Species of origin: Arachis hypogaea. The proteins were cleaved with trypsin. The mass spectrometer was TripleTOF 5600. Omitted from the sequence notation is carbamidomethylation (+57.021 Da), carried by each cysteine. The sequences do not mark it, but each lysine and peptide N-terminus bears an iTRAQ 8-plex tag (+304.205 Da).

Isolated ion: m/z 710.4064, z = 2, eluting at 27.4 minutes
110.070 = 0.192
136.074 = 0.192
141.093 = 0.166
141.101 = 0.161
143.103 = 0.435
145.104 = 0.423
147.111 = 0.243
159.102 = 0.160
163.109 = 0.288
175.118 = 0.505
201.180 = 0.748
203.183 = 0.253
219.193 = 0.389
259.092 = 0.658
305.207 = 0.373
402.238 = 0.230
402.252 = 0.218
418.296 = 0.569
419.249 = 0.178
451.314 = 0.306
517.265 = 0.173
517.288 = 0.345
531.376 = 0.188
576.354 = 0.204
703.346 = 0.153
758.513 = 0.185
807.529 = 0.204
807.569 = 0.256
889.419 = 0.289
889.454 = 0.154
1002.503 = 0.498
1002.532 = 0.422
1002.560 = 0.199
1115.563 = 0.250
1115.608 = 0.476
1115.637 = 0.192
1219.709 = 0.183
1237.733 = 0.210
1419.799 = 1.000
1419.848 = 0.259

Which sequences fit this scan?
ILSVADDNLR
Match probability: 0.98

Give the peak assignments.
175.118 = y(1) | 402.252 = y(3) | 517.265 = y(4) | 703.346 = y(6) | 889.454 = y(8) | 1002.532 = y(9) | 418.296 = b(1) | 531.376 = b(2) | 1115.608 = b(8)-NH3